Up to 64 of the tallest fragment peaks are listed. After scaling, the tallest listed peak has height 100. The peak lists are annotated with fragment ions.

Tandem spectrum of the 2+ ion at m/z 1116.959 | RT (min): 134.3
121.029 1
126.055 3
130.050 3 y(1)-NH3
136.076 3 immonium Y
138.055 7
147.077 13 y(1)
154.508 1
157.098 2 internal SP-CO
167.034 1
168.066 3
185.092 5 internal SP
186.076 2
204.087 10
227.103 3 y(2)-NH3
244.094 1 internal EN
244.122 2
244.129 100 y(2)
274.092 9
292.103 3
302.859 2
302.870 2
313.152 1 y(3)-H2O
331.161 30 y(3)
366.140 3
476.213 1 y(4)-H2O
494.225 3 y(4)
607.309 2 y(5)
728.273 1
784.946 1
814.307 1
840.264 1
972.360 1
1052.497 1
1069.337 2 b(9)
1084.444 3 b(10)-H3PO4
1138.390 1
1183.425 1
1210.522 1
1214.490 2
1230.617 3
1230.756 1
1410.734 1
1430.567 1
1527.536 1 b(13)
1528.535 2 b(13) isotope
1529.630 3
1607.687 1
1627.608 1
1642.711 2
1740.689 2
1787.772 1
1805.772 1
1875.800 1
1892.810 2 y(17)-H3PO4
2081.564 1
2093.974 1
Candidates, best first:
- LENEGS[+79.9663]DEDIETDVLYSPQ (confidence 0.85)
- LENEGSDEDIET[+79.9663]DVLYSPQ (confidence 0.15)
Positional isomers that this scan does not fully resolve.
Mods: phosphorylation on S6 | Elemental formula: C90H138N21O43P | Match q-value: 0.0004 | From protein: Protein O-GlcNAcase (OGA, O60502) | Cleavage: one end was not made by the enzyme

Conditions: The biological material was derived from Homo sapiens. The sample: material: brain tissue, entorhinal cortex; clinical group: Alzheimer's disease (Braak stage III-IV); extract: Fe(III)-IMAC phosphopeptide enrichment. Protein digestion was performed with trypsin. Acquired on Q Exactive HF with HCD.